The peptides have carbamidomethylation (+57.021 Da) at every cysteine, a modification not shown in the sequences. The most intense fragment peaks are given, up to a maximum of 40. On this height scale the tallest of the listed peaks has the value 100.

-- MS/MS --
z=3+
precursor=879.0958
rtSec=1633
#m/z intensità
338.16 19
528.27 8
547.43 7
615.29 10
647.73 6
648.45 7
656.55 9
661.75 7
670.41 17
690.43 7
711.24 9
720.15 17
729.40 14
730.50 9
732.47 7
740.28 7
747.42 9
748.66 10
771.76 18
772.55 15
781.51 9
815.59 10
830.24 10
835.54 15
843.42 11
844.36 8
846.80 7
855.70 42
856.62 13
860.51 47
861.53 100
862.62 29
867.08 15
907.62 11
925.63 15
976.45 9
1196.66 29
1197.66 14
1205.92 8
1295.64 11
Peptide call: HSTSRLVGSPPGYVGYDEGGQLTEK isolated at M+1, probability 0.90
Modified residues: none
Calculated mass: 2633.2722 Da
Intensity explained: 59%
Cleavages seen: 9 of 24
Source protein: Negative regulator of genetic competence ClpC/MecB (clpC, P37571)
Precursor neutral mass: 2634.266 Da (M+1 peak)
Peak labels:
mz,ion
732.47,y7
861.53,y8 +E
976.45,y9 +D
1196.66,y11 +GY
1295.64,y12 +V
648.45,y12²⁺
855.70,y16²⁺
1205.92,y23²⁺
781.51,b7
925.63,b9 +GS
670.41,b13²⁺
720.15,b14²⁺ +V
748.66,b15²⁺ +G
830.24,b16²⁺ +Y
843.42,y8-H2O
907.62,b9-H2O
711.24,b14-H2O²⁺
862.62,y8 isotope
1197.66,y11 isotope

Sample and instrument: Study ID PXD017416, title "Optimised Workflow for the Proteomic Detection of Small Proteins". Source organism: Bacillus subtilis subsp. subtilis str. 168. Experimental condition: strain: 168 trp+; material: cells (intracellular proteins); extract: Lys-C digest; method: LTQ Orbitrap Elite, CID. Fragmentation was done with CID. Fragment tolerance: 0.5 m/z.